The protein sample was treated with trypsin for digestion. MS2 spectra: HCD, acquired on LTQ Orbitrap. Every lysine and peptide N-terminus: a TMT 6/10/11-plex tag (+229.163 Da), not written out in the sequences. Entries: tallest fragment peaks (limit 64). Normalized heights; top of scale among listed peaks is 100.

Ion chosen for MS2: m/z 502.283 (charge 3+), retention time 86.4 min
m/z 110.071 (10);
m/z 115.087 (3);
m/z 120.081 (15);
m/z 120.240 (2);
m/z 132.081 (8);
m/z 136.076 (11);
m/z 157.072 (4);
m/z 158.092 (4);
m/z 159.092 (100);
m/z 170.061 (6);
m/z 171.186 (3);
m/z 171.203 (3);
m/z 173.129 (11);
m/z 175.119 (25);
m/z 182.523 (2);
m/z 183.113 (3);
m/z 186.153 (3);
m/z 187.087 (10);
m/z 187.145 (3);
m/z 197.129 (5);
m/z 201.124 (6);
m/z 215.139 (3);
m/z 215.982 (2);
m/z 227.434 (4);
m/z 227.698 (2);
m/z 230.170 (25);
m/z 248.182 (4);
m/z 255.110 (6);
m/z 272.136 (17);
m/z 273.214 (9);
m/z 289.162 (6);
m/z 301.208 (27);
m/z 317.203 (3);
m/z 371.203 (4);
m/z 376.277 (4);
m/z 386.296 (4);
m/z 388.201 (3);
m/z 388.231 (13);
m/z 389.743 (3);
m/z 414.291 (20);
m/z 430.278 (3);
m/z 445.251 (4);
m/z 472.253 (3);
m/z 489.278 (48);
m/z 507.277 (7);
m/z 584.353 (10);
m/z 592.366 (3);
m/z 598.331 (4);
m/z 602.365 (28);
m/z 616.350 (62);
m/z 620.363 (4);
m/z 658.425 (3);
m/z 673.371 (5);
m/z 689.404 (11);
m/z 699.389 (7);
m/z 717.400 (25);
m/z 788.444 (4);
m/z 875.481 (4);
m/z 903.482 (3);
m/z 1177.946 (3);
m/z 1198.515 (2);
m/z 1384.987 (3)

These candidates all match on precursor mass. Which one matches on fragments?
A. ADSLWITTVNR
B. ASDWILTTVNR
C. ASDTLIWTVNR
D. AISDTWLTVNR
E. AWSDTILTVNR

D
Matched b and y ions by option: 7 for A, 5 for B, 7 for C, 12 for D and 7 for E.

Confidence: confident, 99%
Fragment ions: 159.092 [Imm-W] | 616.350 [b4] | 489.278 [y4] | 602.365 [y5] | 301.208 [b1] | 230.170 [whole tag] | 717.400 [b5] | 175.119 [y1] | 414.291 [b2] | 272.136 [y2-NH3] | 388.231 [y3] | 173.129 [int IS-CO] | 689.404 [a5] | 584.353 [y5-H2O] | 273.214 [a1] | 699.389 [b5-H2O] | 201.124 [int IS] | 289.162 [y2] | 197.129 [int LT-H2O] | 875.481 [a6] | 158.092 [y1-NH3] | 386.296 [a2] | 371.203 [y3-NH3] | 788.444 [y6] | 445.251 [y7^2+] | 903.482 [b6] | 215.139 [int LT] | 183.113 [int IS-H2O] | 187.145 [int LT-CO] | 472.253 [y4-NH3]